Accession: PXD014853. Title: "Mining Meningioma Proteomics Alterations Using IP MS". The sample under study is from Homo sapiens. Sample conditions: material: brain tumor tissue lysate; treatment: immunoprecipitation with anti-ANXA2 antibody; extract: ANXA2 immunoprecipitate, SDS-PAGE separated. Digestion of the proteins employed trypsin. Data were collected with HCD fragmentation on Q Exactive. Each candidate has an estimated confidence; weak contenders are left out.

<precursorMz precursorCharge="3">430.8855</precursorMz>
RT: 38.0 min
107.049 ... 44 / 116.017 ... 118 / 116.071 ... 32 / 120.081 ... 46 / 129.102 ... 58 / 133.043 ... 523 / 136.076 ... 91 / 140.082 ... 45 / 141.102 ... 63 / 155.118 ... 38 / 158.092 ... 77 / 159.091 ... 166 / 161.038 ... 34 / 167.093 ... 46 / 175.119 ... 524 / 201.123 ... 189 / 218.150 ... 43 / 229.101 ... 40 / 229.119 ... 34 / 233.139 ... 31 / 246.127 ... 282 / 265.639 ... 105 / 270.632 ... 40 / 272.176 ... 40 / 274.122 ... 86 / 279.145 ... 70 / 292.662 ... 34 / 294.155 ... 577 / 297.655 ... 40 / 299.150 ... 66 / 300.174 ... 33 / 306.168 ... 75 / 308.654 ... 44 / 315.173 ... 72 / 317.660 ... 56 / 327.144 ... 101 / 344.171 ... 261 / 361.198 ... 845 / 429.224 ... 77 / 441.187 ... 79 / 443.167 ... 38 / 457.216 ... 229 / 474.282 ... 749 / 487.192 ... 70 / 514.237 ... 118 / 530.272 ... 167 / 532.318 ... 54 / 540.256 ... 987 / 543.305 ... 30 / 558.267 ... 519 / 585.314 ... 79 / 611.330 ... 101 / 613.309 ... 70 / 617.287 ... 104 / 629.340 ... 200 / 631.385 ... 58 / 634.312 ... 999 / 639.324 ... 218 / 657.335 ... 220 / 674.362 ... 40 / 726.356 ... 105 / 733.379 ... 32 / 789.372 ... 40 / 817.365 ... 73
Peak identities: 175.119 [y1 +R]; 361.198 [y2 +W]; 474.282 [y3 +I]; 634.312 [y4 +C(cam)]; 317.660 [y4++]; 733.379 [y5 +V]; 294.155 [b2 +(cam)-VH]; 457.216 [b3 +Y]; 558.267 [b4 +T]; 657.335 [b5 +V]; 817.365 [b6 +C(cam)]; 158.092 [y1-NH3]; 344.171 [y2-NH3]; 617.287 [y4-NH3]; 540.256 [b4-H2O]; 270.632 [b4-H2O++]; 639.324 [b5-H2O]; 129.102 [a1]; 429.224 [a3]; 530.272 [a4]; 629.340 [a5]; 789.372 [a6]; 201.123 [int. TV]; 246.127 [int. C(cam)I-CO]; 274.122 [int. C(cam)I]; 133.043 [C(cam) immonium]; 136.076 [Y immonium]; 159.091 [W immonium]
Assignment: (cam)-VHYTVC(cam)IWR
Reliability: leaning, 65%
Runners-up: VH(cam)YTVC(cam)IWR [doubtful, 10%]
The doubt is over which residue is modified.
Neutral mass: 1289.635 Da